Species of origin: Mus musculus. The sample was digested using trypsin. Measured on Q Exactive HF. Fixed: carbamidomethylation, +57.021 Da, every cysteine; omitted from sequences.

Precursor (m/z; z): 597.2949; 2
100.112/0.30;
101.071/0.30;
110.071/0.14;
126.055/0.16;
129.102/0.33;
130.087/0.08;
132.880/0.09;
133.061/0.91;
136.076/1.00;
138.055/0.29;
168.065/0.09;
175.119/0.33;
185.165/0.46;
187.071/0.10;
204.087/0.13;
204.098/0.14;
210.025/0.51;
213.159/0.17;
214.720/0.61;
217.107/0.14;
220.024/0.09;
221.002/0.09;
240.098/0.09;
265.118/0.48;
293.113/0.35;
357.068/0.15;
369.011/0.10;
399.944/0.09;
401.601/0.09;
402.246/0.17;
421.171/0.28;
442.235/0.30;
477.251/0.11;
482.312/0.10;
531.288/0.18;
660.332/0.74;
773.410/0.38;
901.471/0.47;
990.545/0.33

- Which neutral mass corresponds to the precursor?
  1192.575 Da, found by subtracting 1.00728 from the m/z and multiplying the difference by 2.

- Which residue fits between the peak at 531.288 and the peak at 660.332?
  The spacing comes out at 129.044. That corresponds to glutamate (E), residue mass 129.043.

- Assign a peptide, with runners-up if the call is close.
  {"YEQIEEGAVR": "very high, 99%"}

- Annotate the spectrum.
  136.08 = immonium Y; 660.33 = y6; 265.12 = a2; 901.47 = y8; 773.41 = y7; 293.11 = b2; 175.12 = y1; 101.07 = immonium Q; 442.24 = y8-H2O++; 421.17 = b3; 531.29 = y5; 402.25 = y4; 187.07 = EG internal